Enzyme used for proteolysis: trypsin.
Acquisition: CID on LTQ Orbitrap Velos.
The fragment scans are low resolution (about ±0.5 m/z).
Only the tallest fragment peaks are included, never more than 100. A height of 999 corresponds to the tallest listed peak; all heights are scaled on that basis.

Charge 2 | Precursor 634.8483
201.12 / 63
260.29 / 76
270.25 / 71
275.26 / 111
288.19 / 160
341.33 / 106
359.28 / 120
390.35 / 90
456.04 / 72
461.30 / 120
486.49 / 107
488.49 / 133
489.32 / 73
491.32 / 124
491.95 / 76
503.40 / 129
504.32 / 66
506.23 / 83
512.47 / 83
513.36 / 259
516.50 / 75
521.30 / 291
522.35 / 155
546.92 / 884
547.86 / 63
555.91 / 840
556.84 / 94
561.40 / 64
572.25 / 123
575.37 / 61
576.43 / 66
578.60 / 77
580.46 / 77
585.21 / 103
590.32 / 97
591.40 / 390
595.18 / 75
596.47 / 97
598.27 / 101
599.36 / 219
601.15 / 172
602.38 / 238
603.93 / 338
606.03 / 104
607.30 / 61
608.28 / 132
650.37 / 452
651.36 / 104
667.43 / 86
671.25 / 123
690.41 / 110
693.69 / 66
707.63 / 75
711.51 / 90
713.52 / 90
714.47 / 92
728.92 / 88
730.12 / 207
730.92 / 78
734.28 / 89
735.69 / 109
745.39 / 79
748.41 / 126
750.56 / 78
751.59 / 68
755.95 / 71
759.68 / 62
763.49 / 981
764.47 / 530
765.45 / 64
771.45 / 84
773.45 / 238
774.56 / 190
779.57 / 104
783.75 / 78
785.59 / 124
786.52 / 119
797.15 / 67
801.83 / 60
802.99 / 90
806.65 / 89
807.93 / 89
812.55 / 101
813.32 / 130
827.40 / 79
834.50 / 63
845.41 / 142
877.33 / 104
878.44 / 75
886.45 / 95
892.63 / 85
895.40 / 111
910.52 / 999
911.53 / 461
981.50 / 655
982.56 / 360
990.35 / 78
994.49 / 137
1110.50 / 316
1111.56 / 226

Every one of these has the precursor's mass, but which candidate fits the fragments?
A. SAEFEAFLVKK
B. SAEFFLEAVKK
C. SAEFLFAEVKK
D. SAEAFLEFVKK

D, i.e. SAEAFLEFVKK.

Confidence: 0.99
Peak identities: y(2) 275.26, y(4) 521.30, y(5) 650.37, y(6) 763.49, y(7) 910.52, y(8) 981.50, y(8) 2+ 491.32, y(9) 1110.50, y(9) 2+ 555.91, y(10) 2+ 591.40, b(3) 288.19, b(4) 359.28, b(5) 506.23, b(7) 748.41, b(8) 895.40, b(9) 994.49, y(4)-H2O 503.40, y(6)-H2O 745.39, b(8)-H2O 877.33, y(5) M+1 651.36, y(6) M+1 764.47, b(8)-H2O M+1 878.44, y(7) M+1 911.53, y(8) M+1 982.56, y(9) M+1 1111.56